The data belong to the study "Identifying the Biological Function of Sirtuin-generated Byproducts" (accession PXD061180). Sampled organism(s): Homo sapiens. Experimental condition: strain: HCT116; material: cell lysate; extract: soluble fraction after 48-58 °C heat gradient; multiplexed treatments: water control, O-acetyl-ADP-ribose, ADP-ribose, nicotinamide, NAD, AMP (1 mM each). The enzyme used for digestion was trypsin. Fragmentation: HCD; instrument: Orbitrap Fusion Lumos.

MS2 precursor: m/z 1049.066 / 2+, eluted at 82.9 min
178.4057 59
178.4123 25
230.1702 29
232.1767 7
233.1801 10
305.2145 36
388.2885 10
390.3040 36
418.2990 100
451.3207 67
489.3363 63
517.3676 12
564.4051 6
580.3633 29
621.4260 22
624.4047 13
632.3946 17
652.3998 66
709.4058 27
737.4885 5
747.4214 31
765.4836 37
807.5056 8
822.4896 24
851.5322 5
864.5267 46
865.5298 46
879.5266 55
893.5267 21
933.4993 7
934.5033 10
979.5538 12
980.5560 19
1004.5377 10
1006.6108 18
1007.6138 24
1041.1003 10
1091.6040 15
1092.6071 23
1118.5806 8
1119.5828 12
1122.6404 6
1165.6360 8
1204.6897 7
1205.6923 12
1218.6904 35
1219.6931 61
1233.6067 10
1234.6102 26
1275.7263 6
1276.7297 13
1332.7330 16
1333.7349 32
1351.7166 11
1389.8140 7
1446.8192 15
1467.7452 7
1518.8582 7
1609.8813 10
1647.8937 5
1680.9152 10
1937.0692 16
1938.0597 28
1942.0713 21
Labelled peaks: y1+ +K(tmtpro) 451.3207, y2+ +L 564.4051, y3+ +G 621.4260, y4+ +W 807.5056, y5+ +G 864.5267, y6+ +D 979.5538, b1+ +(tmtpro)-I 418.2990, b2+ +V 517.3676, b3+ +D 632.3946, b4+ +D 747.4214, b5+ +W 933.4993, b6+ +A 1004.5377, b7+ +N 1118.5806, b8+ +D 1233.6067, a1+ 390.3040, tag ion 305.2145, y5+ 13C 865.5298
Suggested sequence: (tmtpro)-IVDDWANDGWGLK(tmtpro) (99%)
Modified residues: a TMTpro tag on the N-terminus and a TMTpro tag on K13; Monoisotopic mass: 2096.1188 Da; Matched intensity: 33%; Backbone bonds with an ion: 12 of 12; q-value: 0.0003; Taxon: Homo sapiens; Order not shown by the fragments: none
Likely interfering peptide: (tmtpro)-LAYINPDLALEEK(tmtpro) [z=2] - b2+ 489.3363, y2+ 580.3633, b3+ 652.3998, y3+ 709.4058, b4+ 765.4836, y4+ 822.4896, b5+ 879.5266, y5+ 893.5267, y6+ 1006.6108, b7+ 1091.6040, b8+ 1204.6897, y8+ 1218.6904, b9+ 1275.7263, y9+ 1332.7330